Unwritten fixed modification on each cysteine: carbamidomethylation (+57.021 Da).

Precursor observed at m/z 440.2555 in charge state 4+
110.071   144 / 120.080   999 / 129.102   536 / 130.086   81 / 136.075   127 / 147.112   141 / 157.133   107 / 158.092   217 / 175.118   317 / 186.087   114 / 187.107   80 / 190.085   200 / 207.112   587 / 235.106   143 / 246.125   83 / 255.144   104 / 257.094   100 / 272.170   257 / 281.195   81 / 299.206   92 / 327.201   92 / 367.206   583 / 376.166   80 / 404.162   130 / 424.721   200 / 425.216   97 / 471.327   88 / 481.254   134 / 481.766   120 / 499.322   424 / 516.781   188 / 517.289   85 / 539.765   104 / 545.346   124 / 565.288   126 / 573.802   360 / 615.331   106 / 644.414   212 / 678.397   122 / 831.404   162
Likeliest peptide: KAVSLINAIDTGRFPR
Certainty: near certain, 99%
Mods: none | Chemical formula: C78H132N24O22 | Calculated monoisotopic mass: 1756.9948 Da | Intensity explained: 56% | Bond coverage: 8 of 15 | Source protein: COMM domain-containing protein 10 (COMMD10, Q9Y6G5) | Location: 17-32 | Species: Homo sapiens | Measured neutral mass: 1756.993 Da | Residues the ladder does not order: K1-V3, S4-L5, A8-I9, T11-F14
Peak labels: imm F 120.080, y6++ 367.206, b5 499.322, y10++ 573.802, y1 175.118, y2 272.170, y1-NH3 158.092, y7++ 424.721, y9++ 516.781, y7-NH3 831.404, y10-NH3++ 565.288, int(NA) 186.087, y5-NH3 615.331, y2-NH3 255.144, b3 299.206, a5 471.327, b3-H2O 281.195, int(VS) 187.107

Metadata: Species: Homo sapiens. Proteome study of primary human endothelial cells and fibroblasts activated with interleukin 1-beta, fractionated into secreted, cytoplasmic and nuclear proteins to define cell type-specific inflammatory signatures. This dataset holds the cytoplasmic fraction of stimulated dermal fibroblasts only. Proteins were proteolysed with trypsin. Precursors were fragmented using HCD.